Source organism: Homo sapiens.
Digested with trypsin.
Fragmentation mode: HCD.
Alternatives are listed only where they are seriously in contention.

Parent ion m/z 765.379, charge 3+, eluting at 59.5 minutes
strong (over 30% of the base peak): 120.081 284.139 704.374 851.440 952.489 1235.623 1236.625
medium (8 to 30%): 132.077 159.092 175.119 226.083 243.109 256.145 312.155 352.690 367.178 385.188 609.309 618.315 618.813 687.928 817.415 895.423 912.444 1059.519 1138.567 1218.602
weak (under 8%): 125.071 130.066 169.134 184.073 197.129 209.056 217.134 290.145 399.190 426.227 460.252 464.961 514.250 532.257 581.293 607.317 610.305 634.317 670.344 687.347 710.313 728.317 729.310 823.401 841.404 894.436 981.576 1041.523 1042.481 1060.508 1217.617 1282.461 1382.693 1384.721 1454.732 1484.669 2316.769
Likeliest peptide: NQPVDSSLAFPWTFPFGIDR 99%
Mods: none; Molecular formula: C108H152N26O30; Theoretical neutral mass: 2293.1168 Da; Measured neutral mass: 2293.115 Da; Stretches of unproven order: N1-Q2, P3-S7, G17-I18
Ions assigned:
y1	175.119
y2	290.145
y4	460.252
y5	607.317
y6	704.374
y6^2	352.690
y7	851.440
y7^2	426.227
y8	952.489
y9	1138.567
y10	1235.623
y10^2	618.315
y11	1382.693
b2	243.109
b7	728.317
b8	841.404
b9	912.444
b10	1059.519
y6-NH3	687.347
y10-H2O	1217.617
y10-NH3	1218.602
y10-H2O^2	609.309
b2-NH3	226.083
b7-H2O	710.313
b8-H2O	823.401
b9-H2O	894.436
b9-NH3	895.423
b10-NH3	1042.481
internal PV-CO	169.134
internal PV	197.129
internal PW-CO	256.145
internal PW	284.139
internal PVD	312.155
internal PWT-H2O	367.178
internal PWT	385.188
internal PVDS	399.190
internal FPWT	532.257
immonium F	120.081
immonium W	159.092
y10^2+i	618.813
y10+i	1236.625